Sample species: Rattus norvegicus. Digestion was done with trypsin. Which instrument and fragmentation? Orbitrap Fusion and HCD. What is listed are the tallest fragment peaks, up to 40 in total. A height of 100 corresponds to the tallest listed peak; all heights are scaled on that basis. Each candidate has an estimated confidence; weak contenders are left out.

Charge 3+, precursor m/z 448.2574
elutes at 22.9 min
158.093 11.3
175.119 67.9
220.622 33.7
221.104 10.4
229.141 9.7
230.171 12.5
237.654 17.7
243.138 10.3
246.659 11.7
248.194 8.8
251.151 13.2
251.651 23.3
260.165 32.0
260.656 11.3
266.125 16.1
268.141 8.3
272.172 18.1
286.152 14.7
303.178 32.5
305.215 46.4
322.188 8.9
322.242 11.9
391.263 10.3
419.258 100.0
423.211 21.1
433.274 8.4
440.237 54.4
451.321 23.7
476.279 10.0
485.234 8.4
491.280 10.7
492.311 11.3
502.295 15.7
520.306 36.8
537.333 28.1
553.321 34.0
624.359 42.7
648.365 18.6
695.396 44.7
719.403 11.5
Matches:
- [TMTpro]-NTQAALHQR [0.99]
Mods: a TMTpro tag on the N-terminus; Chemical formula: C50[13C]7H96N18[15N]2O17; Precursor mass error: +4.9 ppm; Explained intensity: 70%; Measured neutral mass: 1341.750 Da; Order not fixed by the main ion series: none
Matched peaks:
158.093 11.3 "y1-NH3"
175.119 67.9 "y1"
220.622 33.7 "y3²⁺"
221.104 10.4 "unknown"
229.141 9.7 "unknown"
230.171 12.5 "unknown"
237.654 17.7 "unknown"
243.138 10.3 "unknown"
246.659 11.7 "unknown"
248.194 8.8 "unknown"
251.151 13.2 "internal LH"
251.651 23.3 "unknown"
260.165 32.0 "unknown"
260.656 11.3 "unknown"
266.125 16.1 "internal HQ"
268.141 8.3 "unknown"
272.172 18.1 "unknown"
286.152 14.7 "y2-NH3"
303.178 32.5 "y2"
305.215 46.4 "whole tag"
322.188 8.9 "internal ALH"
322.242 11.9 "unknown"
391.263 10.3 "a1"
419.258 100.0 "b1"
423.211 21.1 "y3-NH3"
433.274 8.4 "unknown"
440.237 54.4 "y3"
451.321 23.7 "unknown"
476.279 10.0 "unknown"
485.234 8.4 "unknown"
491.280 10.7 "unknown"
492.311 11.3 "a2"
502.295 15.7 "b2-H2O"
520.306 36.8 "b2"
537.333 28.1 "unknown"
553.321 34.0 "y4"
624.359 42.7 "y5"
648.365 18.6 "b3"
695.396 44.7 "y6"
719.403 11.5 "b4"